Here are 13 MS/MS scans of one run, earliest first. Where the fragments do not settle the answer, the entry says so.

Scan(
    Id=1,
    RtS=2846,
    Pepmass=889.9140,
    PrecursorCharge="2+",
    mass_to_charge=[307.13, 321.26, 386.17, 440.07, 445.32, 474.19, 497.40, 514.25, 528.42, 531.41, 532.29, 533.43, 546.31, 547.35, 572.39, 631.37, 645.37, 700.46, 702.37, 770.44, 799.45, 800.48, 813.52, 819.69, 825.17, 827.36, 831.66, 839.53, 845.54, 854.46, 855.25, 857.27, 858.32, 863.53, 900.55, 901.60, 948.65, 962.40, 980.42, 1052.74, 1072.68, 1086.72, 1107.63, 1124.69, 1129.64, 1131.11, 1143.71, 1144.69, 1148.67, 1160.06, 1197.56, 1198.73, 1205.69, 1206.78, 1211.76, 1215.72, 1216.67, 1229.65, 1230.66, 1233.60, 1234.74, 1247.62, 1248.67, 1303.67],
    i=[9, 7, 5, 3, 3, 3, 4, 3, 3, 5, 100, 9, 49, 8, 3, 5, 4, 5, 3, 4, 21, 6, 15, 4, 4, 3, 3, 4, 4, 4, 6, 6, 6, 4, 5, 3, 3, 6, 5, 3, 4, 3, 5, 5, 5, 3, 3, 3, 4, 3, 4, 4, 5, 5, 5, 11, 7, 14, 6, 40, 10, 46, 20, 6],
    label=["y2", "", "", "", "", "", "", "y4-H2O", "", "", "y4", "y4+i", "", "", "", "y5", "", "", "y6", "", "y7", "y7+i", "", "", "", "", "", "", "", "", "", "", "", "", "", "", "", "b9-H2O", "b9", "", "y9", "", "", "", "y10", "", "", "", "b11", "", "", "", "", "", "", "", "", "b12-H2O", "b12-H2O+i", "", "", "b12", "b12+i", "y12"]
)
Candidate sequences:
1. LSC(pam)TSSGWSPAVPQC(cam)K | likely

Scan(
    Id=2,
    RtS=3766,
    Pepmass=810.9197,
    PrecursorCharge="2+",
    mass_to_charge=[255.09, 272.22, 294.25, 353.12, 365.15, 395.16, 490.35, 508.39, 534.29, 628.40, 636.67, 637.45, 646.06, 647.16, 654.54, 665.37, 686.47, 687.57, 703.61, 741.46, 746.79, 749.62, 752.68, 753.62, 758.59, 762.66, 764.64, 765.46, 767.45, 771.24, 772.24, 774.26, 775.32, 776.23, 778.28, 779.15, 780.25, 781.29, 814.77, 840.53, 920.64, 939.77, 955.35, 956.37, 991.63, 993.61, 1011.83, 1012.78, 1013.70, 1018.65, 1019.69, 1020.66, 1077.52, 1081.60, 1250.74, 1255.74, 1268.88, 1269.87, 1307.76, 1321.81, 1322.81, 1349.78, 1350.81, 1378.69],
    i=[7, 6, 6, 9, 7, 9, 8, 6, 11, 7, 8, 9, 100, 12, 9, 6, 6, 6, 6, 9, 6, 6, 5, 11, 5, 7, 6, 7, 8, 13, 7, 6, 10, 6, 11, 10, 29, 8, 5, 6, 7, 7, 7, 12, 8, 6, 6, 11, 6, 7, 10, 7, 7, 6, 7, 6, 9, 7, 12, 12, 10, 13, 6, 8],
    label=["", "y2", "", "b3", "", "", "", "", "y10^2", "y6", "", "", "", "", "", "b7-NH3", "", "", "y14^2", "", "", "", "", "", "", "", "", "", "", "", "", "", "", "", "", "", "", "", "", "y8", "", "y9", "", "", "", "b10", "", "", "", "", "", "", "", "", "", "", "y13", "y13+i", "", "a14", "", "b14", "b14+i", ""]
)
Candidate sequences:
1. NTDGSGQVIVSLGVPR + a sodium ion in place of a proton (+21.982 Da) (site open) | very likely

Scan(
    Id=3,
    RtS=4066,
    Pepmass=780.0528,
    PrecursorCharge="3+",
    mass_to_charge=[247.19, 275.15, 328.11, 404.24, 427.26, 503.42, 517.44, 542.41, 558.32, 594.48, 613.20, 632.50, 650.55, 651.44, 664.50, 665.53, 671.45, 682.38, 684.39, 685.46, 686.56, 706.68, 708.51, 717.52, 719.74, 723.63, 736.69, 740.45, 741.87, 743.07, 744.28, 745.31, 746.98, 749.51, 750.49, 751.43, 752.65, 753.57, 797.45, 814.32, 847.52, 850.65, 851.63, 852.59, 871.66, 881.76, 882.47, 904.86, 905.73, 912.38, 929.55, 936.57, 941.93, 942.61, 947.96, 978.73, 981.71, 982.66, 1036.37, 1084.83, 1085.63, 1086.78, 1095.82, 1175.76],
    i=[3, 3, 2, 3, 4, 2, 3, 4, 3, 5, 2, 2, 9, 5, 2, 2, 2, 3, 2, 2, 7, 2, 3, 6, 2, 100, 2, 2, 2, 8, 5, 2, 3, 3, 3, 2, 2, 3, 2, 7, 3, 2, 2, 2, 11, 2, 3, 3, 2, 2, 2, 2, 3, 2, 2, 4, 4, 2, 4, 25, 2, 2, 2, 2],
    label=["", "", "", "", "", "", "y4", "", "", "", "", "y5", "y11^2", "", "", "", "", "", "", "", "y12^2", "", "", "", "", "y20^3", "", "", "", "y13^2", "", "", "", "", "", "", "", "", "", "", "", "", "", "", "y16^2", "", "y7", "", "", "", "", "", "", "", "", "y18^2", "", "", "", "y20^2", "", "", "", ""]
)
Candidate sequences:
1. GIPDDVDAALALPAHSYN(deam)GRER | very likely
Elemental formula: C100H156N30O35 | Precursor error: +0.7 ppm

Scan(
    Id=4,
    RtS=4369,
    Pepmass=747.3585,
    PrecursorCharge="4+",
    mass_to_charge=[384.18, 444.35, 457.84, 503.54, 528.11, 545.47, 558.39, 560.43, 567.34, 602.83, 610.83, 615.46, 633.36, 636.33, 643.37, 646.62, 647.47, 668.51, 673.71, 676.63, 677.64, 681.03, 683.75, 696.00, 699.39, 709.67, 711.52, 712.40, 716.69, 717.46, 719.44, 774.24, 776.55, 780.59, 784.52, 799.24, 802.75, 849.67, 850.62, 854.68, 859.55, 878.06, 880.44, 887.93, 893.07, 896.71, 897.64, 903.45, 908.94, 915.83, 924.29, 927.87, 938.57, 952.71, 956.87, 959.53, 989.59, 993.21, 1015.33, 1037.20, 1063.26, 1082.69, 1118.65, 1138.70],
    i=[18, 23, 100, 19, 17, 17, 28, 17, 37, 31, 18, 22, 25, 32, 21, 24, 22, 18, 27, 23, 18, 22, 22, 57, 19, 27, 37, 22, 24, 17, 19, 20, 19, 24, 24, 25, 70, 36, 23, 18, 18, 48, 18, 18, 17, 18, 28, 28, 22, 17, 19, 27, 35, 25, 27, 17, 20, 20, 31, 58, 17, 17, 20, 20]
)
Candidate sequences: unassigned

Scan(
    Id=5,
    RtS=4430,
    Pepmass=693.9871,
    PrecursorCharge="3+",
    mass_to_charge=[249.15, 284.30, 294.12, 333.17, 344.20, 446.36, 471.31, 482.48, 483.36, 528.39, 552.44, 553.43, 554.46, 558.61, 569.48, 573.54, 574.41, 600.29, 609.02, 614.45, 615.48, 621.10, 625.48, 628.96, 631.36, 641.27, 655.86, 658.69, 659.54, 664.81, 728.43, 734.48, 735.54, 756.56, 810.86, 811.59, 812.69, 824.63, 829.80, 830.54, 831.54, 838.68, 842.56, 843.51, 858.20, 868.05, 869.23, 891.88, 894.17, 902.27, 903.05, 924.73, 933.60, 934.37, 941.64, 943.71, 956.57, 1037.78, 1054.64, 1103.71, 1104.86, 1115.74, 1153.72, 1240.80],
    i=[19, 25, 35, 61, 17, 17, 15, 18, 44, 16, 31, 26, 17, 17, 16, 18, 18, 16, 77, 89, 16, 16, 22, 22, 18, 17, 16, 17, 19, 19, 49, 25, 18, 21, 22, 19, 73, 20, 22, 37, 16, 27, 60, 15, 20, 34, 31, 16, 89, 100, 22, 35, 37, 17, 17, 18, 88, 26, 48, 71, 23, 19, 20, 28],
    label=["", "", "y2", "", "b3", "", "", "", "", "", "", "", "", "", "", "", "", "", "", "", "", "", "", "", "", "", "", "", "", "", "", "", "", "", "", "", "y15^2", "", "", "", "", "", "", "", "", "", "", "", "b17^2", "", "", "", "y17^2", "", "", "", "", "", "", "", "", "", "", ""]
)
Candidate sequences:
1. TLEIPGNSDPNIVPEGDFK and a calcium ion in place of two protons (+37.947 Da), position not fixed by the fragments | very likely

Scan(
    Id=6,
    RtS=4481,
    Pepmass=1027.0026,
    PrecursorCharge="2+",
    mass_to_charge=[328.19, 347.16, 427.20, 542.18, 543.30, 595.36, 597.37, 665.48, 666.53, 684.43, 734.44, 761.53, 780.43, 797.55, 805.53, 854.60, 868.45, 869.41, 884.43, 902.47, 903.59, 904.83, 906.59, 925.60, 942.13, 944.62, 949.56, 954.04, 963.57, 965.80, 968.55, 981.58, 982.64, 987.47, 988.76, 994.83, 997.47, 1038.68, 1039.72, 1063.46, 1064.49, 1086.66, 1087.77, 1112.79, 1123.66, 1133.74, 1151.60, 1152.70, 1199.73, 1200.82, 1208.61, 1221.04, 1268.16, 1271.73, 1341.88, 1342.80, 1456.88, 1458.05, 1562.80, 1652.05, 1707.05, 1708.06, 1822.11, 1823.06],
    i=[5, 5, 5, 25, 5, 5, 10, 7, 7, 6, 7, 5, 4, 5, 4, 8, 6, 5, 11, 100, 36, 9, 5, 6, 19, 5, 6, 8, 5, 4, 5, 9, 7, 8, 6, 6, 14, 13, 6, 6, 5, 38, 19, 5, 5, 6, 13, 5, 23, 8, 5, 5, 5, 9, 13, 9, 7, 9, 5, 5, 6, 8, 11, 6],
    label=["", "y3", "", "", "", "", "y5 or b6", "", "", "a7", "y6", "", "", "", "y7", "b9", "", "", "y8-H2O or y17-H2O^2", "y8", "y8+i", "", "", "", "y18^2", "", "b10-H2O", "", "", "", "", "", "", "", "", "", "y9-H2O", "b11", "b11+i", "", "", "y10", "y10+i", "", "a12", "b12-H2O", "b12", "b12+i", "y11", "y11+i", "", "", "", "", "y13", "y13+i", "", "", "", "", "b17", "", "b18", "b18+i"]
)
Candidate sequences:
1. GIPDDVDAALALPAHSYN(deam)GR | very likely
Elemental formula: C89H137N25O31 | Precursor error: -0.3 ppm

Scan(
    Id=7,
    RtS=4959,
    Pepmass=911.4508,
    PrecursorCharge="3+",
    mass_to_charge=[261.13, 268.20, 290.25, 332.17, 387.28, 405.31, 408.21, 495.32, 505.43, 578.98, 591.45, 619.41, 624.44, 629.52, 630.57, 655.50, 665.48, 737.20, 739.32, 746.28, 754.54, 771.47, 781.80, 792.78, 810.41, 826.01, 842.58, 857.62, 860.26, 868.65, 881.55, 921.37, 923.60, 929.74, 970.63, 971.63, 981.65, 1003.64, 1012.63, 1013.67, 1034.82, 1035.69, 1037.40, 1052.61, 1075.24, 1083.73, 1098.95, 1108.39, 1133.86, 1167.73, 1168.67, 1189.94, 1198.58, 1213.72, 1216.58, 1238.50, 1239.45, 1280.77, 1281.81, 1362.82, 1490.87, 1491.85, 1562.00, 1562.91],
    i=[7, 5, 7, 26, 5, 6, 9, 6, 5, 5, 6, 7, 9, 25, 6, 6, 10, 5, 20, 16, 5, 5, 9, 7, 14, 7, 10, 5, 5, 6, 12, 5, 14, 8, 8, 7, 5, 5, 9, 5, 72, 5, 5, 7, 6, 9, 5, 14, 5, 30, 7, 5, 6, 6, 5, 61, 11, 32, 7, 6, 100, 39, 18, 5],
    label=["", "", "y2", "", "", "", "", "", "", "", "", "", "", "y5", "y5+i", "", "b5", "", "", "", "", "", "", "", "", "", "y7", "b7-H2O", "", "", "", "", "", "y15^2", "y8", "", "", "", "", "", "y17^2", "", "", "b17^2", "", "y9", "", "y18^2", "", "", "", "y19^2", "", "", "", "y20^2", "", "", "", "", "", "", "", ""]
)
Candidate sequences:
1. EKPYFPIPEDYTFIQNVPLEDR and a sodium ion in place of a proton (+21.982 Da), position not fixed by the fragments | toss-up

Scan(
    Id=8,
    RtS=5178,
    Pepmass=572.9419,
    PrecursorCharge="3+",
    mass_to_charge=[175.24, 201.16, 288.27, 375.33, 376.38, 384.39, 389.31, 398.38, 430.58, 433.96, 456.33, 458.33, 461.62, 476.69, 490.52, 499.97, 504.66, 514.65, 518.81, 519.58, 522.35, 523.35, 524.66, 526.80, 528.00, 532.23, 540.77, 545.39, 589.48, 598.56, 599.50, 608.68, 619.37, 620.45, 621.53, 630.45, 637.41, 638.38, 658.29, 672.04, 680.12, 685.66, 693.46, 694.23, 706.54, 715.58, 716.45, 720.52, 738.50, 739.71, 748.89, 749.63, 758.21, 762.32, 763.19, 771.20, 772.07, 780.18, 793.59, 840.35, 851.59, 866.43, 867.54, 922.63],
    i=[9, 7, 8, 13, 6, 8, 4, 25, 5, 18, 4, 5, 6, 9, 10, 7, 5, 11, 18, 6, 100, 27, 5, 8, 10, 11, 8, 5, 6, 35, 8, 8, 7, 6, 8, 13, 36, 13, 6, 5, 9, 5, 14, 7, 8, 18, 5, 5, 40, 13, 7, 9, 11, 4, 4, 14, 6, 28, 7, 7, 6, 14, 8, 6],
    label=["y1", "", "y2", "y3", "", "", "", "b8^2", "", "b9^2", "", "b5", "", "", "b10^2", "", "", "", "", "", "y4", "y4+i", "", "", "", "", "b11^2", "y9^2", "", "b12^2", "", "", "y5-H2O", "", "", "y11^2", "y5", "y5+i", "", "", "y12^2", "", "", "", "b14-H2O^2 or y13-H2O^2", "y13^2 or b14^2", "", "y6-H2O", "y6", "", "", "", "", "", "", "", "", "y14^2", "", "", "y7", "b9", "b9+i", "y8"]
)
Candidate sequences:
1. SAEAVLGEALTDFSLR and a calcium ion in place of two protons (+37.947 Da), position not fixed by the fragments | very likely

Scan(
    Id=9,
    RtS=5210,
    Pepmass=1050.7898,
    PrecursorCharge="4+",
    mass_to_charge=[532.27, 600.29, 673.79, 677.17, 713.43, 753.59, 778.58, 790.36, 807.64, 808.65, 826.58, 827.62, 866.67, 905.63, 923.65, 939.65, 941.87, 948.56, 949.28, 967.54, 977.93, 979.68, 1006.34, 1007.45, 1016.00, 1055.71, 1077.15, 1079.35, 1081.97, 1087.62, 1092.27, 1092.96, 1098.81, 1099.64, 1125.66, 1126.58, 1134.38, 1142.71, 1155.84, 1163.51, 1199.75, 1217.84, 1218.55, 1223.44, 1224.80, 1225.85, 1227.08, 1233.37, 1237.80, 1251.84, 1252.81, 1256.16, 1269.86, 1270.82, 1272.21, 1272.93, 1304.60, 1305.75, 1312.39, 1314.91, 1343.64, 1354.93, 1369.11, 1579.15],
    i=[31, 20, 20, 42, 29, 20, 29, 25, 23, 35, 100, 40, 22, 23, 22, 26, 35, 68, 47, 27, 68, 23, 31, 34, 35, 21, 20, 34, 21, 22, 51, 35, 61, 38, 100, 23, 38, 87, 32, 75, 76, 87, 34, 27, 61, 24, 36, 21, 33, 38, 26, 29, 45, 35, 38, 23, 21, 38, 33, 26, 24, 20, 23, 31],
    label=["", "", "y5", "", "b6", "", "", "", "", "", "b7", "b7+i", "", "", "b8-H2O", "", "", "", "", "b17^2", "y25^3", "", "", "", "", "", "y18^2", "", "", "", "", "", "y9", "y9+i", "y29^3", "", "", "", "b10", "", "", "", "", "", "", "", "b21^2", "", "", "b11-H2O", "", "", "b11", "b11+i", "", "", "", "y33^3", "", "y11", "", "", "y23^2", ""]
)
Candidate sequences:
1. TALTYYLDITNPPRTNVLYELAQYASEPAEQEQLRK picked at isotope +1 | very likely
Elemental formula: C188H292N48O61

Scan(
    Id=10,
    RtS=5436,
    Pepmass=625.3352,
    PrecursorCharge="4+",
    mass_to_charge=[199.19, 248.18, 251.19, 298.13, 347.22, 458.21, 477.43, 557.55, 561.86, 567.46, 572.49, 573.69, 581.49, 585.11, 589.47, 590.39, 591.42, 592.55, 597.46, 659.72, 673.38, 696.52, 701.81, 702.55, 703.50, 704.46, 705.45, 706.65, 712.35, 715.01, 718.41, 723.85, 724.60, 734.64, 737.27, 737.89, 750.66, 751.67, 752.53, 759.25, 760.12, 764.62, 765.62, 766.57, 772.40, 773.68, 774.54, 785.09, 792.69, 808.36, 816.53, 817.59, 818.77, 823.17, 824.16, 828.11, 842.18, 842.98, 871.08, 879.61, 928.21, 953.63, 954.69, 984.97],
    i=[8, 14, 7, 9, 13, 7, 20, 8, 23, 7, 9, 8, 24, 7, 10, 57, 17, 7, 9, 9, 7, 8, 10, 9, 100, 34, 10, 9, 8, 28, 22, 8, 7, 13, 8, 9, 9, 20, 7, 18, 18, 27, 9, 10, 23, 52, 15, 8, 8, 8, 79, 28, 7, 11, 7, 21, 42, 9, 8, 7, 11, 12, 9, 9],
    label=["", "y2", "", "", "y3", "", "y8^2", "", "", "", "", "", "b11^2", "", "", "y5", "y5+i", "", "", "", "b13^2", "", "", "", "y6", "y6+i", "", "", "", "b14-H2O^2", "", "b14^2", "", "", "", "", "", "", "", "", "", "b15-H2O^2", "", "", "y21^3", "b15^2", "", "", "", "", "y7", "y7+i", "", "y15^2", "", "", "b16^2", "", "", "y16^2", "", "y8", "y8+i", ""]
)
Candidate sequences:
1. ALLDSLQLGPDALTVHLLNEVTK plus a calcium ion in place of two protons (+37.947 Da), site not determined | very likely

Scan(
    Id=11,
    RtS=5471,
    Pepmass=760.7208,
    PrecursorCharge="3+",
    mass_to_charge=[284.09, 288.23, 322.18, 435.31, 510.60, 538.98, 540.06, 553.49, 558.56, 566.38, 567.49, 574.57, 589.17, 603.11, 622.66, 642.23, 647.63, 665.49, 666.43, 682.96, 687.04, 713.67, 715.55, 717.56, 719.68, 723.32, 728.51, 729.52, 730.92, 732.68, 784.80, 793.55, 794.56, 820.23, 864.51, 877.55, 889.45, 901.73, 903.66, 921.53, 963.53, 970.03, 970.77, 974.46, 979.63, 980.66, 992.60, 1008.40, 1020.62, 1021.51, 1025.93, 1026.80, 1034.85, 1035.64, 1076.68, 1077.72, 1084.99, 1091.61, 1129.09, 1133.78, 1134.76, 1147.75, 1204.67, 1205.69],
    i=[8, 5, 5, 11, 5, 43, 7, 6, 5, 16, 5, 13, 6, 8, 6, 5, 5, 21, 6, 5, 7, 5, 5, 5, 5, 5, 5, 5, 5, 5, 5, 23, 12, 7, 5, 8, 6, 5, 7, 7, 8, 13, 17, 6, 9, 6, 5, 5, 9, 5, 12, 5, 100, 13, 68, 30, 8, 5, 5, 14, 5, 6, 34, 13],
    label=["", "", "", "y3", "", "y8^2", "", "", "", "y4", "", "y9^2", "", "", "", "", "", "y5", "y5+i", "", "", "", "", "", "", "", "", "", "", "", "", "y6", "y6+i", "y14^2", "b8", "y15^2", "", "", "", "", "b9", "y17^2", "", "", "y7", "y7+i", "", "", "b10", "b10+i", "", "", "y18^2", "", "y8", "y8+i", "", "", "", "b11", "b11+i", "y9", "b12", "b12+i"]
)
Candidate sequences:
1. IVEGQDAEVGLAPWQVMLFR and a sodium ion in place of a proton (+21.982 Da), position not fixed by the fragments | very likely

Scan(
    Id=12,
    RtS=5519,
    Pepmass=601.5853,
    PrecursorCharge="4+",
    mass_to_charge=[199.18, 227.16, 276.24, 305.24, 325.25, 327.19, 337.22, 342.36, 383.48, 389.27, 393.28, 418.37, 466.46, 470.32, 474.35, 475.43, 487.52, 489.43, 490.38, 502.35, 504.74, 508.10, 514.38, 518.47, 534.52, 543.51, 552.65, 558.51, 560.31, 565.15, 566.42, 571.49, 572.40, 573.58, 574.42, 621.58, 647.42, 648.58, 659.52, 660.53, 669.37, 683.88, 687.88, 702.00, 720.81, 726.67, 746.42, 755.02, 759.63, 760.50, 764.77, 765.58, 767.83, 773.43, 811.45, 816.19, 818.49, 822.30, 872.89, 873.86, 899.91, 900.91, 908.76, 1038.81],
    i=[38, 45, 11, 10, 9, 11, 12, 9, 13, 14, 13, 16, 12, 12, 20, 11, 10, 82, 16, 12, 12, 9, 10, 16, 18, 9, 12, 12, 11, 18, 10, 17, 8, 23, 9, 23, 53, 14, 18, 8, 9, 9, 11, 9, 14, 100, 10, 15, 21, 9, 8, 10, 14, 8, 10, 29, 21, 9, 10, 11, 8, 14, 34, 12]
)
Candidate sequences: no peptide assigned

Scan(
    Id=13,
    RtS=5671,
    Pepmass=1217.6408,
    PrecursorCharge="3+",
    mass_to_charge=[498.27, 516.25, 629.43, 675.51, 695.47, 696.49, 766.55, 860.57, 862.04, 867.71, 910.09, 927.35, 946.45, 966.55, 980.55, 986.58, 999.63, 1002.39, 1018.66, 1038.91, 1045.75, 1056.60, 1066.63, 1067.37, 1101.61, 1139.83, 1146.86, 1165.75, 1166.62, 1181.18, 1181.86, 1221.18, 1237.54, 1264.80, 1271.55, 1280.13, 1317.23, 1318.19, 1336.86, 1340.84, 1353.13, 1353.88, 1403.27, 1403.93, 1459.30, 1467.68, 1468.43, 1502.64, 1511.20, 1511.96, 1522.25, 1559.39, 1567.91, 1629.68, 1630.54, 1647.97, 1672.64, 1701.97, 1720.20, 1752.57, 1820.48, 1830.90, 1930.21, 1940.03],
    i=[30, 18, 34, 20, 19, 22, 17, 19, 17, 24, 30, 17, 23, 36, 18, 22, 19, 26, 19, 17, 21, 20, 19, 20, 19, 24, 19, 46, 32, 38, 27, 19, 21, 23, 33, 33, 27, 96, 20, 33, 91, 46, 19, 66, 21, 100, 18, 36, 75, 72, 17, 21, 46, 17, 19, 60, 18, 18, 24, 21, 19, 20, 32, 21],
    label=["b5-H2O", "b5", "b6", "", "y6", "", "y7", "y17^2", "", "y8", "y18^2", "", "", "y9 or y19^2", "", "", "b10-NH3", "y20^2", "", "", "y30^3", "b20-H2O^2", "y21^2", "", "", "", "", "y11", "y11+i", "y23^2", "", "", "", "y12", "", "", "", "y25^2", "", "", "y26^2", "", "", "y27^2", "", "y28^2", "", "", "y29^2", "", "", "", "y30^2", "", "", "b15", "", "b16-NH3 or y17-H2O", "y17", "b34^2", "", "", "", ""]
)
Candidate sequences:
1. SLEDALSQTAC(cam)ITQQ(deam)AIVAQNAAVQAVTAHANILK picked at isotope +1 | toss-up
2. SLEDALSQTAC(cam)ITQQAIVAQN(deam)AAVQAVTAHANILK picked at isotope +1 | long shot
3. SLEDALSQTAC(cam)ITQ(deam)QAIVAQNAAVQAVTAHANILK picked at isotope +1 | long shot
4. SLEDALSQTAC(cam)ITQQAIVAQ(deam)NAAVQAVTAHANILK picked at isotope +1 | long shot

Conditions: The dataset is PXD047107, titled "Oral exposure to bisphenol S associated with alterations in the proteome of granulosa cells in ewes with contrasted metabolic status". The material is from Ovis aries. The study examines how chronic oral bisphenol S exposure (0 or 50 µg/kg/day) affects the granulosa cell proteome of ewes on restricted or well-fed diets, in a 2x2 design with 4 pooled biological replicates per group. Recorded for this sample: strain: Ile-de-France; material: granulosa cells from preovulatory follicles; fraction: gel band 1. Cleavage enzyme: trypsin. Data acquired on LTQ Orbitrap Velos. Fragment masses are of low resolution, good to about 0.5 m/z.